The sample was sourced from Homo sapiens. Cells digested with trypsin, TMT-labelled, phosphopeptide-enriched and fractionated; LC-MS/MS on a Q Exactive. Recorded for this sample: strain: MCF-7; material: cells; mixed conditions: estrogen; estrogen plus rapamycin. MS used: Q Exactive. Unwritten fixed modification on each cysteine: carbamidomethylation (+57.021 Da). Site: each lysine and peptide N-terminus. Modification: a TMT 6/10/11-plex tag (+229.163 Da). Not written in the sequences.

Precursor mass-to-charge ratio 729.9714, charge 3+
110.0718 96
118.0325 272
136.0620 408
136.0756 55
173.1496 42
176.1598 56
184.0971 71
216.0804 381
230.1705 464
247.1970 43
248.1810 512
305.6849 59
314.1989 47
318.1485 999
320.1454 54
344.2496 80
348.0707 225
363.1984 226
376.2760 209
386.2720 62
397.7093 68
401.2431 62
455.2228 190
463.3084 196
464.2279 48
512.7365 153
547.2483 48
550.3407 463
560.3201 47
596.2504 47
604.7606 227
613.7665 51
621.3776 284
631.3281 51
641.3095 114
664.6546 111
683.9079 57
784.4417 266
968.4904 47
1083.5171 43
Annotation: {"376.2760": "y(1)", "463.3084": "y(2)", "550.3407": "y(3)", "621.3776": "y(4)", "784.4417": "y(5)", "386.2720": "b(1)", "305.6849": "b(3)²⁺", "363.1984": "b(4)²⁺", "968.4904": "y(7)-H3PO4", "1083.5171": "y(8)-H3PO4", "397.7093": "b(5)-H3PO4²⁺", "455.2228": "b(6)-H3PO4²⁺", "512.7365": "b(7)-H3PO4²⁺", "110.0718": "immonium H", "136.0756": "immonium Y", "230.1705": "intact tag"}
Possible identities:
#1 RSHDS(ph)DDS(ph)DYASSK 0.98
Monoisotopic mass: 2186.8924 Da
Mass error: -0.0 ppm
Bonds covered: 8 of 13
Organism: Homo sapiens
Observed mass: 2186.892 Da